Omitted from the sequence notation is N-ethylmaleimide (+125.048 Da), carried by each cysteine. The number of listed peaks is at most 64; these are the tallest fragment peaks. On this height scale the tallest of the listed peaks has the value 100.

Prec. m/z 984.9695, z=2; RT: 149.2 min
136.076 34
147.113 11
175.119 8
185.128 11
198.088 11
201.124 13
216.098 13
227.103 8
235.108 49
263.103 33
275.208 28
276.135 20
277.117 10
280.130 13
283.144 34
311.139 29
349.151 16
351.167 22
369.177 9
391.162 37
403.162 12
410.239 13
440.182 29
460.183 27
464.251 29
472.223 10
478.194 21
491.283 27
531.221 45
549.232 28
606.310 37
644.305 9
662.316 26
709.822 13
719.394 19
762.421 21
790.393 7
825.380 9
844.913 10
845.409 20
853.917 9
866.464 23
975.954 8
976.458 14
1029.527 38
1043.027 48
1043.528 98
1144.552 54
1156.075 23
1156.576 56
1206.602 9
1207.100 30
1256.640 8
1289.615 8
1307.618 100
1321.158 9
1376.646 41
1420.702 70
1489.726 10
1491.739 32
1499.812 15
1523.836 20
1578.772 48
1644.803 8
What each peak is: y1 +K 147.113; y2 +K 275.208; y4 +TD 491.283; y5 +D 606.310; y6 +I 719.394; y7 +F 866.464; y8 +Y 1029.527; y9 +D 1144.552; y10 +Y 1307.618; y11 +L 1420.702; y12 +A 1491.739; y13 +S 1578.772; y14²⁺ +Q 853.917; b2 +DF 263.103; b3 +Q 391.162; b4 +S 478.194; b5 +A 549.232; b6 +L 662.316; b7 +Y 825.380; y10-H2O 1289.615; y14-H2O²⁺ 844.913; y14-NH3²⁺ 845.409; b4-H2O 460.183; b5-H2O 531.221; b6-H2O 644.305; a2 235.108; p-H2O²⁺ 975.954; p-NH3²⁺ 976.458; AL internal 185.128; QS-H2O internal 198.088; QS internal 216.098; FQ internal 276.135; YF-CO internal 283.144; YF internal 311.139; imm(Y) 136.076
Peptide call: DFQSALYDYFIDTDKK (near certain)
Chemical formula: C91H129N19O30 | Matched intensity: 62% | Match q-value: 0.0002 | Residues the ladder does not order: D1-F2, T13-D14

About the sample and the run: Biological source: Drosophila melanogaster. Sample conditions: strain: S2R+; material: cells; silac mix: Hakai knockdown (heavy) vs lacZ control knockdown (light), forward. Digest: trypsin. Instrument and fragmentation method: Q Exactive Plus, HCD.